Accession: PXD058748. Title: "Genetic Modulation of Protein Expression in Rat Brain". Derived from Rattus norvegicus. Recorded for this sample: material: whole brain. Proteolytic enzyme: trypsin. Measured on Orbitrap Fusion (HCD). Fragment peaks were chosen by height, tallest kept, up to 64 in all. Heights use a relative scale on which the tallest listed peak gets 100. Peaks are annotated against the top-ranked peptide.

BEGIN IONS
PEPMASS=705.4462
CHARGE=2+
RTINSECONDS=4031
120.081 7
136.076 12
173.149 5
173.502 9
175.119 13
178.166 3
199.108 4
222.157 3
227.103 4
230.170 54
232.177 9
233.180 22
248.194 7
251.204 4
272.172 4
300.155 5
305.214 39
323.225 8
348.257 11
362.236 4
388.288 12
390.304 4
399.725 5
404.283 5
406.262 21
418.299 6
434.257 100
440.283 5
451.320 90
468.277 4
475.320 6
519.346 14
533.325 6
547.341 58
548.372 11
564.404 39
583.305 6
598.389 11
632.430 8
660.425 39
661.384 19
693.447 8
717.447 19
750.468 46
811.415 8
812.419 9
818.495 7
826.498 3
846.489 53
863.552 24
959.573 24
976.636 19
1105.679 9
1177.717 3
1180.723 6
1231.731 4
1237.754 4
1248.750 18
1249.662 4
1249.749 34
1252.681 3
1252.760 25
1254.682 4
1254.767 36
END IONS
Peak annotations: y1 (451.32) | y2 (564.40) | y3 (693.45) | y4 (750.47) | y5 (863.55) | y6 (976.64) | b1 (434.26) | b2 (547.34) | b3 (660.43) | b4 (717.45) | b5 (846.49) | b6 (959.57) | a1 (406.26) | a2 (519.35) | a3 (632.43) | a5 (818.50) | internal LGE (300.16) | intact tag (305.21)
Rank 1: [TMTpro]-EILGEIK[TMTpro], probability 45% or [TMTpro]-ELLGELK[TMTpro], probability 45% or [TMTpro]-ELLGEIK[TMTpro], probability 10%
The sequence fits with Ile and with Leu.
Neutral mass: 1408.878 Da